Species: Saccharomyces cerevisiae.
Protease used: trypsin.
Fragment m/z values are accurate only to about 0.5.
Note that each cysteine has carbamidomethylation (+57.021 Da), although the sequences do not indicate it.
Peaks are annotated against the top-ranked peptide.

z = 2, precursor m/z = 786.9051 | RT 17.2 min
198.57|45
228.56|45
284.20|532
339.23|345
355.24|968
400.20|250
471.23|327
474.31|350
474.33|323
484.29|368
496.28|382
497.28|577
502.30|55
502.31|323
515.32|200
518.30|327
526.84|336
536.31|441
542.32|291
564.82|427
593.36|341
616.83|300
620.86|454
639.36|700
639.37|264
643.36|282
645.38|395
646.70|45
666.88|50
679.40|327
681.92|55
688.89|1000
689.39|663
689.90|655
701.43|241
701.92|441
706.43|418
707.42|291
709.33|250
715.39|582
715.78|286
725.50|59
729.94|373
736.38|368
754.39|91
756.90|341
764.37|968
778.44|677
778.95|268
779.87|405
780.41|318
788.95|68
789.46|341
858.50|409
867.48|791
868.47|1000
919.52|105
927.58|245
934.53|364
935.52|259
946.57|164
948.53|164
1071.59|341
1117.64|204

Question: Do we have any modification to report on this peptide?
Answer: Negative.

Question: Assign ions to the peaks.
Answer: 496.28 (y4), 706.43 (y6), 934.53 (y8), 1071.59 (y9), 536.31 (y9^2+), 645.38 (y11^2+), 688.89 (y12^2+), 284.20 (b3), 355.24 (b4), 502.31 (b5), 639.36 (b6), 754.39 (b7), 867.48 (b8), 484.29 (b5-18), 736.38 (b7-18), 946.57 (b9-18), 935.52 (y8 13C)

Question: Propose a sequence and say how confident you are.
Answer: PVSAFHDIPLYADK
Certainty: high

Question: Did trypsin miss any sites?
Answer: Missed sites: 0.

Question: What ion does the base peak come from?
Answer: m/z 688.89 represents y12^2+, namely the last 12 residues (SAFHDIPLYADK), charge 2+.

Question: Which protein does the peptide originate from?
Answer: Inorganic pyrophosphatase (IPP1, P00817), residues 26 to 39.